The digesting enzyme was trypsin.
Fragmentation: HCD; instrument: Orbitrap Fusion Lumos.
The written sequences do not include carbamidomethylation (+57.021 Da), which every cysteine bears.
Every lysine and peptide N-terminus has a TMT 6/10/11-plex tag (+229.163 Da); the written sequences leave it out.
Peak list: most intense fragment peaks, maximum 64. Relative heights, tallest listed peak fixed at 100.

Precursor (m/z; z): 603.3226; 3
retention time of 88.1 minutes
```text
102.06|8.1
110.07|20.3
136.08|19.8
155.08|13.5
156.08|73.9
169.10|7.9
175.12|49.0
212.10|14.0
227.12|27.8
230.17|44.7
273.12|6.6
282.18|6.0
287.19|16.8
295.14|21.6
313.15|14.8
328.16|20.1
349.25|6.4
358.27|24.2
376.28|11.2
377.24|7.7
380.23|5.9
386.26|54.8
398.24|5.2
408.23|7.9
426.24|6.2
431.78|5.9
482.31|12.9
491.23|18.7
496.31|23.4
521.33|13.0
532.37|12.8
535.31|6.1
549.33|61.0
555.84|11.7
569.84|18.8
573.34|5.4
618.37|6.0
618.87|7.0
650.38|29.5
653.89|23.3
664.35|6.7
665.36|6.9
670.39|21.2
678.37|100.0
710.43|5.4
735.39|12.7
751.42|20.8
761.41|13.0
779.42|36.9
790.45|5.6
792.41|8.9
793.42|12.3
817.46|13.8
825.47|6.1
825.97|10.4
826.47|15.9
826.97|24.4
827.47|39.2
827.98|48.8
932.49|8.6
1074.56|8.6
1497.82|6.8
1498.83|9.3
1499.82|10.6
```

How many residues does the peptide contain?
15 residues.

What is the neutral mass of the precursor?
With 1.00728 as the proton mass, (m/z − 1.00728) × 3 = 1806.946 Da.

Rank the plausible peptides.
GVYETPGGTILYTAH
Confidence: confident

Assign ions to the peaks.
678.37 b_4
156.08 y_1
549.33 b_3
386.26 b_2
230.17 tag ion
779.42 b_5
650.38 a_4
227.12 y_2
358.27 a_2
751.42 a_5
110.07 imm. H
328.16 y_3
136.08 imm. Y
491.23 y_4
287.19 b_1
313.15 internal-TPGG
212.10 internal-PGG
155.08 internal-PG
761.41 b_5-18
521.33 a_3
932.49 y_9
102.06 imm. E
426.24 internal-PGGTI

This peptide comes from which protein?
Argininosuccinate synthase (argG, B8FWX2), residues 269 to 283.

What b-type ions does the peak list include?
b1, b2, b3, b4 and b5.

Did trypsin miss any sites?
There are none.

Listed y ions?
y1, y2, y3, y4 and y9.